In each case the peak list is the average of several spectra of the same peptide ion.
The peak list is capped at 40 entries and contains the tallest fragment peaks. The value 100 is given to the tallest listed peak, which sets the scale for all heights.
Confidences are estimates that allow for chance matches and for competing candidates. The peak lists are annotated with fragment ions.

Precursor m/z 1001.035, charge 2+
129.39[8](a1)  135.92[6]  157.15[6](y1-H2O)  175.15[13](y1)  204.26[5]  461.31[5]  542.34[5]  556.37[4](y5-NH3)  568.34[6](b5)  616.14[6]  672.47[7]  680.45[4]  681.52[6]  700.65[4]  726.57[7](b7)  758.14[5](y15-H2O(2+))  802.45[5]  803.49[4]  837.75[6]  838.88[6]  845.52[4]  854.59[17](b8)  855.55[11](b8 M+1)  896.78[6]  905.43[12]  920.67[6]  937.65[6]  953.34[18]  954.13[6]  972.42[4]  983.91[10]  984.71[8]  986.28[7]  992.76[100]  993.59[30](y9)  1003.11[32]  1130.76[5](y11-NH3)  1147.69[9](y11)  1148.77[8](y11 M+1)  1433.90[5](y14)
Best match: RLAQVSAQPGGLSYNNIGR (good)
Matched intensity: 32%
Backbone bonds with an ion: 5 of 18
Residues the ladder does not order: R1-V5, S6-A7, P9-G10, G11-G18

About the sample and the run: The origin of the sample is Zea mays. Fragmented by HCD. Fragment masses are of low resolution, good to about 0.5 m/z.